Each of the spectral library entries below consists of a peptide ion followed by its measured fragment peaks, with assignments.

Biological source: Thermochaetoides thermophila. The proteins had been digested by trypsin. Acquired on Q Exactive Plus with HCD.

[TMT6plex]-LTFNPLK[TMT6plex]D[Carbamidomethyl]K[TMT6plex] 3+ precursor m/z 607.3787
  add_peak(110.071, 10)
  add_peak(120.081, 10) <immonium F>
  add_peak(136.075, 7)
  add_peak(173.149, 8)
  add_peak(173.471, 11)
  add_peak(175.118, 7)
  add_peak(230.170, 58) <cleaved tag>
  add_peak(248.180, 22)
  add_peak(315.258, 8) <a1>
  add_peak(343.253, 15) <b1>
  add_peak(376.274, 19) <y1>
  add_peak(387.291, 6)
  add_peak(433.296, 23)
  add_peak(444.301, 10) <b2>
  add_peak(489.359, 6)
  add_peak(548.323, 8) <y2>
  add_peak(558.361, 18) <y5^2+>
  add_peak(575.319, 47)
  add_peak(576.390, 6)
  add_peak(591.369, 7) <b3>
  add_peak(592.704, 7)
  add_peak(601.370, 6) <precursor-H2O^3+>
  add_peak(601.705, 19) <precursor-NH3^3+>
  add_peak(615.381, 10) <y6^2+>
  add_peak(616.344, 8)
  add_peak(636.907, 9) <b7^2+>
  add_peak(688.919, 8) <y7^2+>
  add_peak(694.421, 26)
  add_peak(703.427, 10)
  add_peak(705.412, 26) <b4>
  add_peak(739.443, 25) <y8^2+>
  add_peak(795.983, 42)
  add_peak(822.990, 8)
  add_peak(823.491, 11)
  add_peak(824.497, 14)
  add_peak(831.503, 26)
  add_peak(832.002, 73)
  add_peak(832.503, 82)
  add_peak(833.506, 100)
  add_peak(905.581, 8) <y3>
How sure: probable, 90%